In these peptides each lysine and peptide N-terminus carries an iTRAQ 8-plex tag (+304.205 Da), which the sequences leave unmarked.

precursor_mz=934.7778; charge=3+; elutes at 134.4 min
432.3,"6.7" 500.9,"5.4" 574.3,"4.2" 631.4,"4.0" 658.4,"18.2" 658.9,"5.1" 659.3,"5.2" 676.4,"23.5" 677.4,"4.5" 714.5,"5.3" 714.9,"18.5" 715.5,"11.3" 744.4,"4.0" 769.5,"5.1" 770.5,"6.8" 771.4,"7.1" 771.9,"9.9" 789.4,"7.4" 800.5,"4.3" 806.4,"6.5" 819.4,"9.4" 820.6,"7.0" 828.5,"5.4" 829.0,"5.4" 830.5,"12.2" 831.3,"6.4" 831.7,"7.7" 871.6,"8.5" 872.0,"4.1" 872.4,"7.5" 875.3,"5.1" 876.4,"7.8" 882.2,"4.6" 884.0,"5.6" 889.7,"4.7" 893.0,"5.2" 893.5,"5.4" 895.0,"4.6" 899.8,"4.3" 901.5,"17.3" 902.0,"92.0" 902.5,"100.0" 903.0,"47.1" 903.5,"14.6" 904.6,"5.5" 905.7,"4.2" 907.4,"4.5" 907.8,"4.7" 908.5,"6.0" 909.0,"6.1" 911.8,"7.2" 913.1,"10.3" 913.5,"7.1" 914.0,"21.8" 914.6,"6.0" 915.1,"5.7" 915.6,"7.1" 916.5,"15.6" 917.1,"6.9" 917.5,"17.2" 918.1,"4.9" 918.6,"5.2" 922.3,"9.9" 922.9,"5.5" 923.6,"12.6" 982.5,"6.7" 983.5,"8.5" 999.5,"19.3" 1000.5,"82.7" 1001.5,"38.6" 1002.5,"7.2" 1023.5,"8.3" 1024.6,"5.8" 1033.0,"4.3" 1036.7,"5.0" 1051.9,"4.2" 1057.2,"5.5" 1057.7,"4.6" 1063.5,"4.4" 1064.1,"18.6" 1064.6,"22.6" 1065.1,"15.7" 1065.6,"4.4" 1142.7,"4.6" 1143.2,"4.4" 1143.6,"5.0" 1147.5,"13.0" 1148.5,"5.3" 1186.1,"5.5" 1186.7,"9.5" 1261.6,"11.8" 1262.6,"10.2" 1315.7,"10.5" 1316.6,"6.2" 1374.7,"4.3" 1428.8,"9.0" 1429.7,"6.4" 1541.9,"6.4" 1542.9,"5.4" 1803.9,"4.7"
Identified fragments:
y3+ 432.3
y5+ 676.4
y6+ 789.4
y7+ 903.5
y8+ 1000.5
y9+ 1147.5
y9++ 574.3
y10+ 1261.6
y10++ 631.4
y11+ 1374.7
y12++ 744.4
y16++ 999.5
y17++ 1057.2
b5+ 876.4
b6+ 1023.5
b7+ 1186.7
b8+ 1315.7
b9+ 1428.8
b9++ 714.9
b10+ 1541.9
b11++ 828.5
b12++ 902.0
b15++ 1064.1
b17++ 1186.1
y8-H2O+ 982.5
y8-NH3+ 983.5
b11-H2O++ 819.4
y5-H2O+ or b8++ 658.4
y5+ iso1 677.4
y7+ iso1 904.6
y8+ iso1 1001.5
b6+ iso1 1024.6
y9+ iso1 1148.5
y10+ iso1 1262.6
b8+ iso1 1316.6
b9+ iso1 1429.7
b10+ iso1 1542.9
Interpretation: EQQN[+0.9840]AFYEILNM[+15.9949]PNLN[+0.9840]EEQR 0.40 or EQ[+0.9840]QNAFYEILNM[+15.9949]PNLN[+0.9840]EEQR 0.20 or EQQ[+0.9840]NAFYEILNM[+15.9949]PNLN[+0.9840]EEQR 0.20 or EQQN[+0.9840]AFYEILNM[+15.9949]PNLNEEQ[+0.9840]R 0.05
Taxon: Staphylococcus aureus
Measured neutral mass: 2801.312 Da

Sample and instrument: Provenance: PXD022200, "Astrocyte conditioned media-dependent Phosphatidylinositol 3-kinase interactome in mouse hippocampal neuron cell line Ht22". Organism(s): Mus musculus. Proteolysis was carried out with trypsin. The peptide ions were fragmented by CID; the mass spectrometer was Orbitrap Fusion. The fragment scans are low resolution (about ±0.5 m/z).